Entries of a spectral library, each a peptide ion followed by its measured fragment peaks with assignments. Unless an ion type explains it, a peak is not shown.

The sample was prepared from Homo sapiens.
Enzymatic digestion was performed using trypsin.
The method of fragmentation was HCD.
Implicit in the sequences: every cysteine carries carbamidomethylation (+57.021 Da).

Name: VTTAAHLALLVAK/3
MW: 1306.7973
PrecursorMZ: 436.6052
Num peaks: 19
110.07 49 Imm-H
129.10 100 y_1-H2O
130.09 58 y_1-NH3
147.11 85 y_1
173.13 88 a_2
183.11 25 b_2-H2O
200.14 13 y_2-H2O
201.12 49 b_2
218.15 64 y_2
298.21 14 int LAL
317.22 20 y_3
432.79 38 y_8(2+)
468.31 17 y_9(2+)
503.82 15 y_10(2+)
554.35 21 y_11(2+)
604.87 18 y_12(2+)
614.43 26 y_6
727.51 28 y_7
864.57 15 y_8
Reliability: 0.99

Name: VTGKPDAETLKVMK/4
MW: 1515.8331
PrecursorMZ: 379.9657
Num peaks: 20
129.10 100 y_1-H2O
130.09 11 y_1-NH3
147.11 12 y_1
173.13 6 a_2
183.11 4 b_2-H2O
201.12 3 b_2
240.13 2 b_3-H2O
278.15 7 y_2
284.12 5 int PDA
360.23 3 y_6(2+)
377.22 5 y_3
413.16 4 int PDAE
442.30 3 int TLKV
473.26 5 y_13(3+)
505.31 6 y_4
557.30 1 y_10-H2O(2+)
566.31 15 y_10(2+)
719.45 6 y_6
919.52 3 y_8
1034.55 4 y_9
Reliability: 0.99

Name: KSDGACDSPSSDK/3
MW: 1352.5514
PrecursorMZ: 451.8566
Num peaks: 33
101.07 15 int GA-CO
129.07 21 int GA
129.10 74 y_1-H2O
130.09 21 y_1-NH3
133.04 64 Imm-C(cam)
147.11 41 y_1
157.06 12 int SS-H2O
157.10 12 int SP-CO
175.07 12 int SS
185.06 11 int SD-H2O
185.09 18 int SP
203.07 12 int SD
230.11 17 b_5(2+)
260.09 9 int SDG
262.14 20 y_2
267.13 50 y_5(2+)
276.06 14 int CD
331.12 9 int SDGA
331.16 13 b_3
349.17 35 y_3
387.15 24 int DSPS
388.18 25 b_4
418.19 9 y_4-H2O
431.23 9 a_5
436.20 54 y_4
441.21 13 b_5-H2O
459.22 57 b_5
515.25 11 y_5-H2O
533.26 100 y_5
619.25 13 b_6
620.29 23 y_6
717.30 12 y_7-H2O
734.28 34 b_7
Reliability: 0.99